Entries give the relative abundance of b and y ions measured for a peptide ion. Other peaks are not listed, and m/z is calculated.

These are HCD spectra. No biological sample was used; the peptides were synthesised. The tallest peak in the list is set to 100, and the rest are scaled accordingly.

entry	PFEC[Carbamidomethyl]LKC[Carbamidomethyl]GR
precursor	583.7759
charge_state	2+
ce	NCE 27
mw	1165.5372
922.423,100 (y7)
535.250,77 (y8 2+)
793.381,51 (y6)
175.119,49 (y1)
245.128,46 (b2)
520.266,40 (y4)
461.715,37 (y7 2+)
392.171,30 (y3)
374.171,23 (b3)
1069.492,22 (y8)
647.286,22 (b5)

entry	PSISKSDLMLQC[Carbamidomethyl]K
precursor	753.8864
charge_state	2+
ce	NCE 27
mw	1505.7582
994.470,100 (y8)
705.360,72 (y12 2+)
1209.597,68 (y10)
307.143,60 (y2)
661.844,56 (y11 2+)
959.487,37 (b9)
1200.629,37 (b11)
185.092,35 (b2)
298.176,34 (b3)
548.286,32 (y4)
1122.565,32 (y9)
715.362,31 (b7)
792.411,30 (y6)
907.438,26 (y7)
513.303,25 (b5)
435.202,24 (y3)
1072.571,24 (b10)
385.208,23 (b4)

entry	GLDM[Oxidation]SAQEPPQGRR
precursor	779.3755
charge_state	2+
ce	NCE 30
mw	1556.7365
710.406,100 (y6)
636.809,80 (y11 2+)
175.119,52 (y1)
848.345,20 (b8)
519.776,18 (y9 2+)
286.140,6 (b3)
563.292,5 (y10 2+)
484.257,5 (y8 2+)

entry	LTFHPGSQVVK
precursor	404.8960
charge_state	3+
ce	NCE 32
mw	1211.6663
714.414,100 (y7)
147.113,28 (y1)
426.240,27 (y8 2+)
550.298,20 (y10 2+)
246.181,14 (y2)
357.711,10 (y7 2+)
173.128,7 (y3 2+)
617.362,7 (y6)
215.139,6 (b2)
345.250,4 (y3)
560.340,4 (y5)
851.473,4 (y8)
499.266,3 (b4)
499.775,3 (y9 2+)
868.431,3 (b8)

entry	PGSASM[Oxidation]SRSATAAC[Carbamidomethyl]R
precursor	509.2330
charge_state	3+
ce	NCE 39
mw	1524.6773
714.820,100 (y14 2+)
155.081,77 (b2)
175.119,39 (y1)
736.341,38 (y7)
686.309,38 (y13 2+)
649.309,20 (y6)
490.241,19 (y9 2+)
446.725,18 (y8 2+)
406.187,18 (y3)
242.114,15 (b3)

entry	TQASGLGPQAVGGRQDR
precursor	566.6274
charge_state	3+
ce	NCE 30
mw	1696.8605
734.884,100 (y15 2+)
699.366,40 (y14 2+)
230.114,29 (b2)
570.797,23 (y11 2+)
655.850,18 (y13 2+)
627.339,7 (y12 2+)
301.151,7 (b3)
542.286,5 (y10 2+)
175.119,3 (y1)
388.183,1 (b4)
798.914,1 (y16 2+)
631.327,1 (y5)
344.678,1 (y6 2+)

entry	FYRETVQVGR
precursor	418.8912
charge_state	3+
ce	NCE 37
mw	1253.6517
459.267,100 (y4)
331.209,88 (y3)
175.119,75 (y1)
232.140,65 (y2)
697.330,57 (b5)
554.299,36 (y9 2+)
467.240,25 (b3)
596.283,25 (b4)
472.767,14 (y8 2+)
558.336,13 (y5)
796.399,12 (b6)
788.426,10 (y7)
659.383,7 (y6)
311.139,6 (b2)
924.457,3 (b7)
298.645,2 (b4 2+)
349.169,1 (b5 2+)

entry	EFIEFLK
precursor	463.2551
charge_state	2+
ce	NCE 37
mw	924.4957
147.113,100 (y1)
260.197,84 (y2)
536.308,82 (y4)
407.265,69 (y3)
390.202,56 (b3)
277.118,56 (b2)
649.392,41 (y5)
796.460,3 (y6)
325.200,1 (y5 2+)

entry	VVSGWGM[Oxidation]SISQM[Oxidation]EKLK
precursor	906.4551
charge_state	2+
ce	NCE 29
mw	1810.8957
807.387,100 (y14 2+)
879.460,79 (y7)
1283.633,50 (y11)
199.144,44 (b2)
763.871,35 (y13 2+)
1079.577,30 (y9)
856.921,29 (y15 2+)
147.113,26 (y1)
735.360,24 (y12 2+)
260.197,23 (y2)
733.334,21 (b7)
992.544,20 (y8)
388.292,18 (y3)
517.334,17 (y4)
1613.766,17 (y14)
286.176,16 (b3)
933.450,14 (b9)
586.298,13 (b6)
820.366,13 (b8)
642.320,12 (y11 2+)
343.198,12 (b4)
792.428,12 (y6)
664.370,11 (y5)
1226.612,9 (y10)
1526.734,9 (y13)

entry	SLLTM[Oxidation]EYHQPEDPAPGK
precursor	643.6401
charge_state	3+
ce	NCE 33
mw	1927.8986
301.187,100 (y3)
469.277,60 (y5)
201.123,42 (b2)
810.399,29 (y8)
808.357,16 (y14 2+)
864.898,12 (y15 2+)
204.134,10 (y2)
147.113,9 (y1)
921.441,7 (y16 2+)
757.833,7 (y13 2+)
1075.517,6 (y10)
372.224,5 (y4)
314.207,5 (b3)
405.703,4 (y8 2+)
584.304,3 (y6)
938.458,3 (y9)
538.262,2 (y10 2+)
684.315,2 (y12 2+)

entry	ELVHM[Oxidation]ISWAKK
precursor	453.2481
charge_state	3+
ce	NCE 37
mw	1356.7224
346.245,100 (y3)
275.208,97 (y2)
147.113,86 (y1)
532.324,74 (y4)
619.356,59 (y5)
370.194,49 (b6 2+)
508.771,30 (y8 2+)
732.440,20 (y6)
879.476,11 (y7)
243.134,10 (b2)
626.297,7 (b5)
558.305,7 (y9 2+)
479.261,6 (b4)
266.666,6 (y4 2+)
310.182,5 (y5 2+)
240.134,3 (b4 2+)
173.626,2 (y3 2+)
739.381,2 (b6)
440.241,2 (y7 2+)
1016.535,2 (y8)
826.413,1 (b7)